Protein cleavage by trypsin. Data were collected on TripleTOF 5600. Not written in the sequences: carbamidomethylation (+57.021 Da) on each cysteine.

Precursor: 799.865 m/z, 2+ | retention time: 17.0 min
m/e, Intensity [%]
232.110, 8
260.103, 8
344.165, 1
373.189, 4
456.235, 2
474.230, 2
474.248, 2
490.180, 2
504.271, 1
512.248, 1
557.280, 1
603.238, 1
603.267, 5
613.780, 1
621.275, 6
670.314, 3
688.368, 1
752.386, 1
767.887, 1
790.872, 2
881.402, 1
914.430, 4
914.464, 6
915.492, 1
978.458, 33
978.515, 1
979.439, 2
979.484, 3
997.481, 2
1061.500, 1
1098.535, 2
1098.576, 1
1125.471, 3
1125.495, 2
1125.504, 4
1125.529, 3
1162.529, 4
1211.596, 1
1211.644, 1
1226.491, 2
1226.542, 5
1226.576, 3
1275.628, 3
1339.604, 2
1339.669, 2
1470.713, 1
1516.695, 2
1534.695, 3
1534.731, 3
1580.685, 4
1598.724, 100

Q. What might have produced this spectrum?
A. CVLTM(+15.99)PETM(+15.99)SLER (confidence 99%)

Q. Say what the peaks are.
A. 232.110 is a2, 260.103 is b2, 373.189 is b3, 456.235 is b4-18, 474.230 is b4, 504.271 is y4, 603.267 is b5-18, 613.780 is y10(2+), 621.275 is b5, 670.314 is y11(2+), 790.872 is p-18(2+), 881.402 is y7, 978.458 is y8, 1125.495 is y9, 1226.542 is y10, 1275.628 is y11-64, 1339.604 is y11, 1598.724 is p

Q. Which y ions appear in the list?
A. y4, y7, y8, y9, y10 and y11.